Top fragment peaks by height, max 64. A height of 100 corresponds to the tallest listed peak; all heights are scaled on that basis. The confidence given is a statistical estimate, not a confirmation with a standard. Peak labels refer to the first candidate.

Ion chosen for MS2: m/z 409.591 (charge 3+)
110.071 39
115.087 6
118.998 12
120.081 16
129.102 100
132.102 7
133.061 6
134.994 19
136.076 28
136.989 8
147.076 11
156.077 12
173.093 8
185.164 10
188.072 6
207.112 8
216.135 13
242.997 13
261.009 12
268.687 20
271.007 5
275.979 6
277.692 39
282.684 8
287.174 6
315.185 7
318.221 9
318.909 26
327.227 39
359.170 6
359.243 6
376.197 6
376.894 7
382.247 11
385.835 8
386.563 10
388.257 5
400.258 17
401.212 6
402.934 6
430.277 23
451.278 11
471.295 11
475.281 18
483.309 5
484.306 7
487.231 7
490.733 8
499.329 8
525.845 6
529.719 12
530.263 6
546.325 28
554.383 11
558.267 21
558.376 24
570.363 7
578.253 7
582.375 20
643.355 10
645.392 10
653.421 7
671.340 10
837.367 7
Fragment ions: 147.076 (y2), 282.684 (b5-18^2), 388.257 (y4), 451.278 (b4-18), 484.306 (b9^2), 546.325 (y6), 582.375 (b5), 645.392 (y7)
Likeliest peptide: RKPSLVASKLAG - strong, 90%
Modified residues: none
Formula: C54H99N17O15
Monoisotopic mass: 1225.7507 Da
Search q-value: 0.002
Taxon: Homo sapiens
Order not fixed by the main ion series: R1-L5, A7-S8, A11-G12

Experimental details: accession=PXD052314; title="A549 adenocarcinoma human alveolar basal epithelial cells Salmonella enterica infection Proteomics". Organisms in this study: Escherichia coli and Homo sapiens. Recorded for this sample: strain: A549; material: cells. These are peptides measured without any protease digest. Spectra from Orbitrap Exploris 480, fragmentation method HCD.